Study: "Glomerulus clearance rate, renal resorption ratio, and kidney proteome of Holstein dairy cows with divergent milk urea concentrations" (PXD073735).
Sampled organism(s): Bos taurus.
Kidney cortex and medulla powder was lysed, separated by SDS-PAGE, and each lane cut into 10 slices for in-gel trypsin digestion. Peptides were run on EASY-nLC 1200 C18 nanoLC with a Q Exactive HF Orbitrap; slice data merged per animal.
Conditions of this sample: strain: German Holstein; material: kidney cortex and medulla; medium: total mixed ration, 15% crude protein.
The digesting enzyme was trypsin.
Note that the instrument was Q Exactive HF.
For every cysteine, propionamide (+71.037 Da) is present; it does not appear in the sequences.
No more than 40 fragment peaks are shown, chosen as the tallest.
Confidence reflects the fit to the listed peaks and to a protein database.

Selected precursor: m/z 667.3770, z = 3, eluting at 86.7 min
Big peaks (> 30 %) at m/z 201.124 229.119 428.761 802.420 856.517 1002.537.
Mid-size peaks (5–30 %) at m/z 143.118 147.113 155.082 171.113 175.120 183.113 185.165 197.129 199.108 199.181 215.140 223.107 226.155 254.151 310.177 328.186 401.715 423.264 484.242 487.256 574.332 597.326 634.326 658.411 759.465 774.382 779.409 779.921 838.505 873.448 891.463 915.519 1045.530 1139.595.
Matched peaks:
147.113: y1
658.411: y6
759.465: y7
856.517: y8
428.761: y8²⁺
197.129: b2
891.463: b8
1045.530: b10
838.505: y8-H2O
802.420: b7-H2O
873.448: b8-H2O
155.082: internal PG
171.113: internal PT-CO
199.108: internal PT
254.151: internal PGV
484.242: internal PTGVE
487.256: internal PFLE
597.326: internal PTGVEL
634.326: internal PFLEF
Call: VPFLEFSAPGVPTGVELLK - 90%
Modified residues: none
Molecular formula: C96H150N20O26
Monoisotopic mass: 1999.1030 Da
Error: +3.1 ppm
Bonds covered: 7 of 18
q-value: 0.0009
Likely co-fragmented peptide: EVVILFSAHSLPMSVVNR [z=3] - y1 175.120, b2 229.119, b3 328.186, y5 574.332, y9 1002.537, y10 1139.595